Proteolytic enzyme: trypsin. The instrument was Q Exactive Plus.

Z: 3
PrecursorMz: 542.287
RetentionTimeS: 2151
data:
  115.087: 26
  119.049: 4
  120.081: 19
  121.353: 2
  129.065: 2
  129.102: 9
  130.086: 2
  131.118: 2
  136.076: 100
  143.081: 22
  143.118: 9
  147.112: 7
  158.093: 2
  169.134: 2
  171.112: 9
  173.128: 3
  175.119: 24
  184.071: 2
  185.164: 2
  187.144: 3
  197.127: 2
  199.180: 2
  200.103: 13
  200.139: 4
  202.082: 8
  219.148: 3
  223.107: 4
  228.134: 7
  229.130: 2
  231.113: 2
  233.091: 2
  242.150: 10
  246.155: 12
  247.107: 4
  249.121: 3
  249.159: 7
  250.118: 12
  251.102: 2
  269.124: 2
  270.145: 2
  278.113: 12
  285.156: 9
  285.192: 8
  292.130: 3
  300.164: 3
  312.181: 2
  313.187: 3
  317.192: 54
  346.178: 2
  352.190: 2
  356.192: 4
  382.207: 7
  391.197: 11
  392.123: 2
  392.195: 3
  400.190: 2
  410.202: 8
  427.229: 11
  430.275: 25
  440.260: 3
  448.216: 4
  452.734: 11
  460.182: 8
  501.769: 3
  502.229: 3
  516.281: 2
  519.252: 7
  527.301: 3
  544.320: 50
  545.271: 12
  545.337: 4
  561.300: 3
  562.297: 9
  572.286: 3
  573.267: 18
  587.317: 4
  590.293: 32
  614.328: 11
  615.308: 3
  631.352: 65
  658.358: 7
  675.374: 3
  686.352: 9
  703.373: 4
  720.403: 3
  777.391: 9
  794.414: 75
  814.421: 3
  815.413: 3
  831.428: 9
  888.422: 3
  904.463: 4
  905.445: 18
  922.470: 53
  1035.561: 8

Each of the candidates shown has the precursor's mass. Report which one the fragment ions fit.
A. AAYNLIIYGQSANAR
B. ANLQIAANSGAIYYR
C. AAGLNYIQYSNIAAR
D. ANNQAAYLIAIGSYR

Choose C, AAGLNYIQYSNIAAR. Series b and y, matched ions: 3 for A, 3 for B, 16 for C and 1 for D.

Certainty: almost certain, 99%
Peak annotations:
115.087  a2
129.065  internal AG
136.076  imm(Y)
143.081  b2
143.118  internal GL-CO
158.093  y1-NH3
171.112  internal GL
175.119  y1
184.071  internal SN-H2O
200.103  b3
200.139  internal LN-CO
202.082  internal SN
223.107  internal YS-CO
228.134  internal LN
229.130  y2-NH3
233.091  internal YS-H2O
242.150  internal IQ
246.155  y2
250.118  internal NY-CO
251.102  internal YS
278.113  internal NY
285.156  internal GLN
285.192  a4
292.130  internal QY
300.164  y3-NH3
313.187  b4
317.192  y3
356.192  internal AGLN
391.197  internal LNY
410.202  b5-NH3
427.229  b5
430.275  y4
448.216  internal GLNY
452.734  y8-H2O 2+
519.252  internal NYIQ
544.320  y5
562.297  a6
572.286  b6-H2O
573.267  b6-NH3
590.293  b6
614.328  y6-NH3
631.352  y6
686.352  b7-NH3
703.373  b7
777.391  y7-NH3
794.414  y7
831.428  b8
904.463  y8-H2O
905.445  y8-NH3
922.470  y8
1035.561  y9